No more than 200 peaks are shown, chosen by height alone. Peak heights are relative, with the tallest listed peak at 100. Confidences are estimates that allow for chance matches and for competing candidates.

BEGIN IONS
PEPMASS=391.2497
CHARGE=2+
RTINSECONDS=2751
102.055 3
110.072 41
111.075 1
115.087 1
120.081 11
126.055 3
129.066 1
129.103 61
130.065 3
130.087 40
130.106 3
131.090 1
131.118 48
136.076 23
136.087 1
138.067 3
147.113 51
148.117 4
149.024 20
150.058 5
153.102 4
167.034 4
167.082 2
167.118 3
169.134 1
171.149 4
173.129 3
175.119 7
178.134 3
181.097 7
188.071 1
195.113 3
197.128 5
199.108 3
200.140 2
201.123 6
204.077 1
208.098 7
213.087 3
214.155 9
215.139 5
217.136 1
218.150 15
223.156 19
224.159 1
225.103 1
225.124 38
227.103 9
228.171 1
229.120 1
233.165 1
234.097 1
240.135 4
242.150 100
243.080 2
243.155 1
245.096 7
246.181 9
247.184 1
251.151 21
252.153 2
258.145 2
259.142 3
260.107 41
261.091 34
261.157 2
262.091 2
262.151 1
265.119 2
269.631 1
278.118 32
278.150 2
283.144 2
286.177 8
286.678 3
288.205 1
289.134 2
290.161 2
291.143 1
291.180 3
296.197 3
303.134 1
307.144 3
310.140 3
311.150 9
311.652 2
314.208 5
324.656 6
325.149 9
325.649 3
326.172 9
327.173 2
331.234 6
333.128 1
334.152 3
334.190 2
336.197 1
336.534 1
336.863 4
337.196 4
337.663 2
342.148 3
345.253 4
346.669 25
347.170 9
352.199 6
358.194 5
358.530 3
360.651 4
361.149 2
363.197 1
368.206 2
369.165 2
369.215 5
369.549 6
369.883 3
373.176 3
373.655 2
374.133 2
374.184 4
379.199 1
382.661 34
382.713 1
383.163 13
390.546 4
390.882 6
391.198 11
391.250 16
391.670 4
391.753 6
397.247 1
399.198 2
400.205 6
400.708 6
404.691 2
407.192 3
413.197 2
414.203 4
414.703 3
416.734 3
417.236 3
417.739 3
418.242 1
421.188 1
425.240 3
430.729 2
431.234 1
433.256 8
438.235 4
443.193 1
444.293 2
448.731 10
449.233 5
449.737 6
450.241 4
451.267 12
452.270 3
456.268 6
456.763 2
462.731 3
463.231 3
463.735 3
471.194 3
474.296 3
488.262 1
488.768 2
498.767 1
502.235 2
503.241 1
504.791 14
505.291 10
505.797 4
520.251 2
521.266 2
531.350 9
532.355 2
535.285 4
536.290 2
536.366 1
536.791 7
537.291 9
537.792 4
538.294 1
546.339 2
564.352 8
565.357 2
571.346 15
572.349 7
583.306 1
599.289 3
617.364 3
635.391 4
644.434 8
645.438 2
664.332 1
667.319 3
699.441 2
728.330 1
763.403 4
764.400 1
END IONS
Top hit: HLTVLAK, probability 95%
Chemical formula: C36H64N10O9
Monoisotopic mass: 780.4858 Da
Matched intensity: 28%
Bond coverage: 6 of 6
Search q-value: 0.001
Peak assignments: 147.113 = y1, 218.150 = y2, 331.234 = y3, 531.350 = y5, 644.434 = y6, 251.151 = b2, 352.199 = b3, 451.267 = b4, 564.352 = b5, 635.391 = b6, 129.103 = y1-H2O, 130.087 = y1-NH3, 200.140 = y2-H2O, 201.123 = y2-NH3, 314.208 = y3-NH3, 334.190 = b3-H2O, 433.256 = b4-H2O, 546.339 = b5-H2O, 223.156 = a2, 391.250 = prec^2, 110.072 = H immonium, 111.075 = H immonium isotope, 130.106 = y1-H2O isotope, 131.090 = y1-NH3 isotope, 148.117 = y1 isotope, 224.159 = a2 isotope, 252.153 = b2 isotope, 391.753 = prec^2 isotope, 452.270 = b4 isotope, 532.355 = y5 isotope, 565.357 = b5 isotope, 645.438 = y6 isotope

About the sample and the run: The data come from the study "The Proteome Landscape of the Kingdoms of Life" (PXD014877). The sample: organism: Gallus gallus; fraction: high-pH fraction 7. Protein digestion was performed with trypsin. Tandem mass spectra were obtained on Q Exactive by means of HCD fragmentation.